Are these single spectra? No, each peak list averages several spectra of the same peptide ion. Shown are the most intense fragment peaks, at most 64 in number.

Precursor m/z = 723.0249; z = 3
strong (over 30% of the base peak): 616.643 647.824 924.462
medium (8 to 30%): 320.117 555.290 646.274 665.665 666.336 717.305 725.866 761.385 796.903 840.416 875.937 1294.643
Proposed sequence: DGFPASAAGVPPMGHSTALQQK
Posterior probability: 90%
Modified residues: none; Chemical formula: C94H147N27O30S; Monoisotopic mass: 2166.0528 Da; Order taken from the database: D1-G2, G9-V10, P11-K22
Annotated peaks:
1294.643	y12
647.824	y12++
725.866	y14++ +GV
761.385	y15++ +A
796.903	y16++ +A
840.416	y17++ +S
875.937	y18++ +A
924.462	y19++ +P
616.643	y19+++
665.665	y20+++ +F
320.117	b3 +DGF
646.274	b7
717.305	b8 +A

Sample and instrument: Taxon: Zea mays. The fragmentation method was CID.